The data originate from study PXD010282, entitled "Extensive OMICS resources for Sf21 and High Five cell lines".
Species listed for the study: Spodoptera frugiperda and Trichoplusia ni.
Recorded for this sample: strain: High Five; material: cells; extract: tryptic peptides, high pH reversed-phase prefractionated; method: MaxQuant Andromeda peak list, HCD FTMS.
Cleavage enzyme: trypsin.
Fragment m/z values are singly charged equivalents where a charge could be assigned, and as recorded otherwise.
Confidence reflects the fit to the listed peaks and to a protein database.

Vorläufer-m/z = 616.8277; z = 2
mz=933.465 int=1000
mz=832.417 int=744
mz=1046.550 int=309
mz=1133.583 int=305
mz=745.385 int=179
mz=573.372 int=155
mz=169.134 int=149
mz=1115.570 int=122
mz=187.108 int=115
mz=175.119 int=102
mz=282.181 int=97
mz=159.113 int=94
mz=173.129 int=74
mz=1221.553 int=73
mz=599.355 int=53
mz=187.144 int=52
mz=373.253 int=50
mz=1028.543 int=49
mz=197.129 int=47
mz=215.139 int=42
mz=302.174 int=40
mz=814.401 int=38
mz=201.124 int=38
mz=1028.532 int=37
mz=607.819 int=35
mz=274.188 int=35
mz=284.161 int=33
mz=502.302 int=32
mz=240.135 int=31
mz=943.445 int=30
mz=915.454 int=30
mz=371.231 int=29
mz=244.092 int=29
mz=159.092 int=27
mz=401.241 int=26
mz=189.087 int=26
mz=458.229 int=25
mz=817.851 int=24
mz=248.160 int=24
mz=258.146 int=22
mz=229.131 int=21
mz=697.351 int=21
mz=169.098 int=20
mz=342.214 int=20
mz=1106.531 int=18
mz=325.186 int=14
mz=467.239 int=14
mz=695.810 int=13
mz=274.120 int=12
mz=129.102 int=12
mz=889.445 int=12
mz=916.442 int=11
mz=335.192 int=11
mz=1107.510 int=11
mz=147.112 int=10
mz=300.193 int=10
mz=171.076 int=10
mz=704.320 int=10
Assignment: VSLTSENEVVR
Reliability: 0.99
Elemental formula: C51H89N15O20
Explained intensity: 82%
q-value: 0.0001
Protein: MMS19 nucleotide excision repair protein (LOC113505769, A0A7E5WW46)
Position in protein: 680-690
Observed mass: 1231.641 Da
Matched peaks:
y8	933.47
y7	832.42
y9	1046.55
y10	1133.58
y6	745.39
y10-H2O	1115.57
b2	187.11
y1	175.12
b3-H2O	282.18
a2	159.11
internal-SL-CO	173.13
internal-LT-CO	187.14
y3	373.25
internal-LT-H2O	197.13
internal-LT	215.14
internal-SLT	302.17
y7-H2O	814.40
internal-SL	201.12
y9-H2O	1028.53
parent-H2O++	607.82
y2	274.19
internal-SLT-H2O	284.16
y4	502.30
y8-H2O	915.45
internal-EN	244.09
b4	401.24
internal-TS	189.09
y8-H2O++	458.23
b2-H2O	169.10
y8++	467.24
y8-NH3	916.44
b3	300.19
internal-TS-H2O	171.08